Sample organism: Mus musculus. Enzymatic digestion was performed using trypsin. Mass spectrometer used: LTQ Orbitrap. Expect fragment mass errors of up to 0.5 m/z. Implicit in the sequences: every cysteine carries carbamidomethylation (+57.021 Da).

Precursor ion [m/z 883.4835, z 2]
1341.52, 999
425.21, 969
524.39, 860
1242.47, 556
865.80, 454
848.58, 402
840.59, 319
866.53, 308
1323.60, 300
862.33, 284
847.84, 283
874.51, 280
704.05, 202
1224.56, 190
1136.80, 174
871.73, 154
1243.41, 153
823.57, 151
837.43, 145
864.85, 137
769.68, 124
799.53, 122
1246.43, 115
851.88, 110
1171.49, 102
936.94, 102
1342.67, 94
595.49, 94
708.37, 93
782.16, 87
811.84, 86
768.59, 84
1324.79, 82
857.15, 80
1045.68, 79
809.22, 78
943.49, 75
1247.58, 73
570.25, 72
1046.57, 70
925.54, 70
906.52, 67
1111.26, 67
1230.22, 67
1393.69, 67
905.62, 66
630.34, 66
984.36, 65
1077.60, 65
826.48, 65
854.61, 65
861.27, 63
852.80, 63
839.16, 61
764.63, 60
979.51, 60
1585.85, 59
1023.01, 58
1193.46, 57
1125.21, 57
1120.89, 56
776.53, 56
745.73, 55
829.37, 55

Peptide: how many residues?
The peptide has 15 residues.

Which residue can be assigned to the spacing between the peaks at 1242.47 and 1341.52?
It works out to 99.05, which fits valine (V) (residue mass 99.07).

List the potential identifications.
WTQTLAELDLAVPFR[+6.0201] (very strong)

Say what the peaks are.
425.21: y3+, 524.39: y4+, 595.49: y5+, 630.34: b5+, 708.37: y6+, 823.57: y7+, 874.51: p-H2O++, 925.54: b8-H2O+, 943.49: b8+, 1136.80: y10+, 1171.49: b10+, 1224.56: b11-H2O+, 1242.47: b11+, 1243.41: b11+ iso1, 1323.60: b12-H2O+, 1324.79: b12-H2O+ iso1, 1341.52: b12+, 1342.67: b12+ iso1, 1585.85: b14+